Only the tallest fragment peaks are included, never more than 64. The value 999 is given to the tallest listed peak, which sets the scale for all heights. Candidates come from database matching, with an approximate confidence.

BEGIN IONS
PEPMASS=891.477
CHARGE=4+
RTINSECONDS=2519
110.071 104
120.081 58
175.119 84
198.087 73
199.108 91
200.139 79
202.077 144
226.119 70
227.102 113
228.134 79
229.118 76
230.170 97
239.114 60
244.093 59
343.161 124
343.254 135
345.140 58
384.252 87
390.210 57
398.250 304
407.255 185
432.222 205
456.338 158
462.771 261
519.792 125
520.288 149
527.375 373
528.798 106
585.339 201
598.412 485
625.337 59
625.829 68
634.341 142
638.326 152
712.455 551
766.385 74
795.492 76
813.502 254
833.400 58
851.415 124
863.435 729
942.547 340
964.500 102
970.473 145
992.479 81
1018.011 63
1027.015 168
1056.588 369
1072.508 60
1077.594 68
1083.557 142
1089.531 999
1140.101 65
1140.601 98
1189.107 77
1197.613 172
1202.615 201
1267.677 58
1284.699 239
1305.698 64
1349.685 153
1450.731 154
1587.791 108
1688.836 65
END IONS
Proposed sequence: [TMT6plex]-ILAANTENIDIILGGHTHTFLPEPQTFTNR
How sure: high, 99%
Modifications: a TMT 6/10/11-plex tag on the N-terminus; Calculated monoisotopic mass: 3561.8783 Da; Share of listed intensity explained: 78%; Cleavages seen: 25 of 29; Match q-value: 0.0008; Order not fixed by the main ion series: G14-H16, T26-F27, T28-N29
Labelled peaks:
imm H 110.071
imm F 120.081
y1+ 175.119
internal PE-CO 199.108
internal NI-CO 200.139
internal PQ 226.119
internal PE 227.102
internal NI 228.134
internal ID 229.118
tag ion 230.170
internal HT 239.114
internal EN 244.093
internal NID 343.161
b1+ 343.254
internal NTE 345.140
y3+ 390.210
y7++ 432.222
b2+ 456.338
b3+ 527.375
b4+ 598.412
y5+ 638.326
b5+ 712.455
y6+ 766.385
b6-H2O+ 795.492
b6+ 813.502
y7+ 863.435
b7+ 942.547
y17++ 970.473
y8+ 992.479
y18-H2O++ 1018.011
y18++ 1027.015
b8+ 1056.588
y9-NH3+ 1072.508
y19++ 1083.557
y9+ 1089.531
y20++ 1140.101
y20++ iso1 1140.601
y21-NH3++ 1189.107
y21++ 1197.613
y10+ 1202.615
b10-NH3+ 1267.677
b10+ 1284.699
y11+ 1349.685
y12+ 1450.731
y13+ 1587.791
y14+ 1688.836

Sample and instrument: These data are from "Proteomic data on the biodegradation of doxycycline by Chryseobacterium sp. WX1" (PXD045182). Sample source (organism): Chryseobacterium sp. P567. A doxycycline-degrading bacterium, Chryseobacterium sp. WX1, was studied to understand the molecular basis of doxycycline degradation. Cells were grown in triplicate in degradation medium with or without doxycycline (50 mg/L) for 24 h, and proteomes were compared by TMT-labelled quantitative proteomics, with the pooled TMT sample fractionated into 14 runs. Recorded for this sample: strain: WX1; material: cells; time: 24 h; medium: doxycycline degradation medium. The enzyme used for digestion was trypsin. Tandem mass spectra were obtained on Orbitrap Exploris 480 by means of HCD fragmentation.